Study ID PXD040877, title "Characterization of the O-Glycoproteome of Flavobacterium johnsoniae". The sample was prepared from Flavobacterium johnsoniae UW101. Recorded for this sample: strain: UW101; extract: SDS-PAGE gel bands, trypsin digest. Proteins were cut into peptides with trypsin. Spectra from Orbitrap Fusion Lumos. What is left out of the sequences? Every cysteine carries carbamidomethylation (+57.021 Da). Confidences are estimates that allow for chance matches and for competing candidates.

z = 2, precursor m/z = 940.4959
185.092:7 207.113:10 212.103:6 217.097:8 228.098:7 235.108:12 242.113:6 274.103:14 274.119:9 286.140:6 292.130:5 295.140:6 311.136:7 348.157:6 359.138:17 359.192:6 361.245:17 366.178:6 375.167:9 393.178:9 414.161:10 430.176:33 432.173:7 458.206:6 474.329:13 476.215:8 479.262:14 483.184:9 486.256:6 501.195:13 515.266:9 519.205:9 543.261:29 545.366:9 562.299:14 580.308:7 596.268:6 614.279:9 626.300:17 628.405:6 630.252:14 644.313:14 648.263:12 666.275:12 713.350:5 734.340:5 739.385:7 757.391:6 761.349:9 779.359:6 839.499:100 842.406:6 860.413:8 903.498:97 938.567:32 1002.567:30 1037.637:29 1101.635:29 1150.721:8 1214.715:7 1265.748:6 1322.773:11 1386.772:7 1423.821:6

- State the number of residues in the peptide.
  The peptide is 18 residues long.

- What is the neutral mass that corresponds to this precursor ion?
  1878.977 Da. Working: subtract the proton mass 1.00728 from the m/z, then multiply by 2.

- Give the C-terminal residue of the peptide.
  Lysine, written K.

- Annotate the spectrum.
  361.245 is y3 +TIK, 474.329 is y4 +I, 545.366 is y5 +A, 903.498 is y8 +PNM[Oxidation], 1002.567 is y9 +V, 1101.635 is y10 +V, 1214.715 is y11 +I, 1386.772 is y13 +GD, 235.108 is b2 +FS, 292.130 is b3 +G, 393.178 is b4 +T, 666.275 is b7 +TGD, 779.359 is b8 +I, 628.405 is y6-CH4SO, 839.499 is y8-CH4SO, 938.567 is y9-CH4SO, 1037.637 is y10-CH4SO, 1150.721 is y11-CH4SO, 1265.748 is y12-CH4SO, 1322.773 is y13-CH4SO, 1423.821 is y14-CH4SO, 217.097 is b2-H2O, 274.119 is b3-H2O, 375.167 is b4-H2O, 476.215 is b5-H2O, 648.263 is b7-H2O, 761.349 is b8-H2O, 860.413 is b9-H2O, 207.113 is a2, 274.103 is internal TGD, 286.140 is internal GDI, 359.138 is internal PNM[Oxidation], 430.176 is internal PNM[Oxidation]A, 458.206 is internal VPNM[Oxidation], 543.261 is internal PNM[Oxidation]AI, 644.313 is internal PNM[Oxidation]AIT

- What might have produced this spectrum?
  FSGTTGDIVVPNM[Oxidation]AITIK
P(correct): 99%

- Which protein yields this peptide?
  Cell wall anchor protein (Fjoh_3297, A5FEQ4), residues 479 to 496.